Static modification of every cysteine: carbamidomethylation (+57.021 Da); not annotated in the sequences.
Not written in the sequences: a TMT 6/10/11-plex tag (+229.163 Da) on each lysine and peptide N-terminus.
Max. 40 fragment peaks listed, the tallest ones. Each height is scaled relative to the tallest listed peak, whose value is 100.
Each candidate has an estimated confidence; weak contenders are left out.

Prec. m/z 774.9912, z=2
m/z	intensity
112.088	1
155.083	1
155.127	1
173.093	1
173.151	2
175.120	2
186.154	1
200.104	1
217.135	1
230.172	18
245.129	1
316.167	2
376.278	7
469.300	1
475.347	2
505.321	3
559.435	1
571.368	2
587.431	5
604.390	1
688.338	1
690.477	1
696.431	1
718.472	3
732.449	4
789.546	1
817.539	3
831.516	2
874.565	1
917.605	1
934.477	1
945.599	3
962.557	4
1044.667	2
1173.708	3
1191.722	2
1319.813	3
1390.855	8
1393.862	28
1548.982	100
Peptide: KMVGAVEK
Probability: 0.99
Other possibilities: none
Precursor mass error: +0.0 ppm
Bonds covered: 7 of 7
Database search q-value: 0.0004
Taxon: Cupriavidus necator
Residues the ladder does not order: none
Fragment matches: 230.17 (cleaved tag), 376.28 (y1), 505.32 (y2), 559.44 (a1), 587.43 (b1), 604.39 (y3), 690.48 (a2), 718.47 (b2), 732.45 (y5), 789.55 (a3), 817.54 (b3), 831.52 (y6), 874.57 (b4), 917.61 (a5), 945.60 (b5), 962.56 (y7), 1044.67 (b6), 1173.71 (b7), 1548.98 (prec)

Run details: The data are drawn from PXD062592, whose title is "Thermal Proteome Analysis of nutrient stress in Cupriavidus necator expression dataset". The sample originates from Cupriavidus necator H16. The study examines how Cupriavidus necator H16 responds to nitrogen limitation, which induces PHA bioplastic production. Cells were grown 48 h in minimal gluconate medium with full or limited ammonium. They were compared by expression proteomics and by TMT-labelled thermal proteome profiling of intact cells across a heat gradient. The digest was prepared with trypsin. Spectra from Q Exactive. These are deconvoluted peaks, so an ion of higher charge, the precursor included, can appear at its 1+ m/z.